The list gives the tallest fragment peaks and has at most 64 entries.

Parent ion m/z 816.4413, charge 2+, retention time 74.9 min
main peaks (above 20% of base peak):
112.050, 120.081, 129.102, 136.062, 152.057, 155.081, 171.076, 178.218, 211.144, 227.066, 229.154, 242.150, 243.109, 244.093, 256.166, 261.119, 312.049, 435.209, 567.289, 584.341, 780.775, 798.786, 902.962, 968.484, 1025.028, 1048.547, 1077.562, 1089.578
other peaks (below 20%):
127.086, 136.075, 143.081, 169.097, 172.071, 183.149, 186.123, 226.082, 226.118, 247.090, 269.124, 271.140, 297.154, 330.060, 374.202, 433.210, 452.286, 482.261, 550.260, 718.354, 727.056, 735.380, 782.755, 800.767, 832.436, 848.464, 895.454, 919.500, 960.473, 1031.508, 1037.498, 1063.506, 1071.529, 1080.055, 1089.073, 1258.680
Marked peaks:
- 243.11: y2-H2O+
- 244.09: y2-NH3+
- 584.34: y5+
- 1048.55: b12+
- 261.12: y2+
- 256.17: int(ALA)
- 242.15: b3+
- 567.29: b7+
- 718.35: b9-NH3+
- 919.50: b11+
- 848.46: b10+
- 452.29: int(PLIQ)
- 1258.68: b14+
- 550.26: b7-NH3+
- 1031.51: b12-NH3+
- 374.20: y3+
- 482.26: int(PALAE)
- 269.12: int(PGN)
- 735.38: b9+
Plausible peptides:
  IAGGPGNPALAEPLIQN, 0.99
Formula: C72H118N20O23 | Calculated monoisotopic mass: 1630.8679 Da | Backbone bonds with an ion: 8 of 16 | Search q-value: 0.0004 | Protein: Carbamoyl-phosphate synthase [ammonia], mitochondrial (CPS1, P31327) | Residues: 261-277 | Organism: Homo sapiens | Neutral mass: 1630.868 Da | Residues the ladder does not order: I1-G3, G4-N7, P8-A9, P13-L14, Q16-N17

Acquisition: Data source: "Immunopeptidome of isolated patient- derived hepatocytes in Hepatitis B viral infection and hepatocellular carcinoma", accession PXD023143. Source organism: Homo sapiens. The sample: extract: HLA-I bound peptides (immunoprecipitation). Prep note: protease digestion skipped. Fragmentation was carried out by HCD, with Orbitrap Fusion Lumos as the instrument.